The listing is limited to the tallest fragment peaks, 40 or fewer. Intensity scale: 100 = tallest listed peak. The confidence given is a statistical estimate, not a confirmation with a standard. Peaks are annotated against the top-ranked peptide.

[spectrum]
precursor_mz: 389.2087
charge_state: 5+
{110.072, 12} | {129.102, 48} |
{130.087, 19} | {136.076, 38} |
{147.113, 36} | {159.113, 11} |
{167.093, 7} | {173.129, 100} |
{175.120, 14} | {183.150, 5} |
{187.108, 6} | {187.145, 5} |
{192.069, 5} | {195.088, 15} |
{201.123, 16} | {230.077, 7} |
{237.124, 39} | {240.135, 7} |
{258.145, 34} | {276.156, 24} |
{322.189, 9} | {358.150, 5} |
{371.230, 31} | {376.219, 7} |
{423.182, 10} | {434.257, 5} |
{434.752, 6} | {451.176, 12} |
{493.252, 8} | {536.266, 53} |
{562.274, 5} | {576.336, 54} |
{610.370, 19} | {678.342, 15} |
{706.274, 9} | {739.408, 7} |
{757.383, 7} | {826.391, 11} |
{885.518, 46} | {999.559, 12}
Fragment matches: H immonium = 110.07; y1-H2O = 129.10; y1-NH3 = 130.09; Y immonium = 136.08; y1 = 147.11; a2 = 237.12; y2-H2O = 258.15; y2 = 276.16; int. YGH = 358.15; y7-H2O++ = 434.26; y7-NH3++ = 434.75; int. PLRKD = 610.37; int. PLRKDE = 739.41; b8-H2O = 826.39; y7 = 885.52; y8 = 999.56
Candidate: TYGHLNASVNPLRKDEK
Confidence: very likely, 90%
Molecular formula: C84H136N26O27
Monoisotopic mass: 1941.0068 Da
Source protein: 2-oxoglutarate dehydrogenase E1 component (odhA, P23129)
Protein positions: 87-103
Species: Bacillus subtilis
Neutral mass: 1941.007 Da

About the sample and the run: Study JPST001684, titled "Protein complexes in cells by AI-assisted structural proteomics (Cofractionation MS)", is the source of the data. Biological source: Bacillus subtilis subsp. subtilis str. 168. Conditions of this sample: strain: 168. Protease for the digest: trypsin. The mass spectrometer used for acquisition was Q Exactive.